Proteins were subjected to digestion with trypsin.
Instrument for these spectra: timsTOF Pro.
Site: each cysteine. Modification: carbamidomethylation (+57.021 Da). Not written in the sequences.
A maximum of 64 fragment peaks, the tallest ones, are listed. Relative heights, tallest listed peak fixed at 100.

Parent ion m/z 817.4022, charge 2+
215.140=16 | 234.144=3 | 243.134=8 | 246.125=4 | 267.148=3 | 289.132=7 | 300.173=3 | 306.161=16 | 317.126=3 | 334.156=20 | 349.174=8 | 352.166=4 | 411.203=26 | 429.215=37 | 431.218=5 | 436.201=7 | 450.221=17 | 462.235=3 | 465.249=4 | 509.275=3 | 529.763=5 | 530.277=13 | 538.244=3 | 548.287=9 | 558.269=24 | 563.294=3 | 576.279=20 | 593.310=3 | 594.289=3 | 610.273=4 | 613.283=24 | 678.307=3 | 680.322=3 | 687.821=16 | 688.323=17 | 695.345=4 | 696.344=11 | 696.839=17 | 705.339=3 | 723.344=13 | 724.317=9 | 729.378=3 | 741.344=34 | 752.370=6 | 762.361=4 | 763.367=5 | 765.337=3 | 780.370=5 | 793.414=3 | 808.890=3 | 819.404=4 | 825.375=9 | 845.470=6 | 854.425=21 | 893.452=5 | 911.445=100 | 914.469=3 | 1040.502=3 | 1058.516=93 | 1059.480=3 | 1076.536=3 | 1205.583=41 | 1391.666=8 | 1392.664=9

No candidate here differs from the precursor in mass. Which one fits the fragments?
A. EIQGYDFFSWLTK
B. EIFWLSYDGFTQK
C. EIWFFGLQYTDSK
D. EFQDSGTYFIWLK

Pick C, EIWFFGLQYTDSK. Count of matched b and y ions: 3 for A, 7 for B, 18 for C and 0 for D.

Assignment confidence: 0.99
Annotated peaks: y8 911.445, y9 1058.516, y10 1205.583, b3 429.215, y6 741.344, b3-H2O 411.203, b4-H2O 558.269, y5 613.283, y7 854.425, WF internal 334.156, b4 576.279, y11-NH3++ M+1 688.323, y4 450.221, WF-CO internal 306.161, y11-NH3++ 687.821, a2 215.140, b5 723.344, y11++ 696.344, y11 M+1 1392.664, a4 548.287, y6-NH3 724.317, b2 243.134, y11 1391.666, y3 349.174, b6 780.370, b7 893.452, y9++ 529.763, FFGL internal 465.249, b6-H2O 762.361, FFG internal 352.166, GLQY internal 462.235, y2 234.144, y9-H2O 1040.502, precursor-NH3++ 808.890, WFFG internal 538.244, b5-H2O 705.339, IW internal 300.173, y10-H2O++ 594.289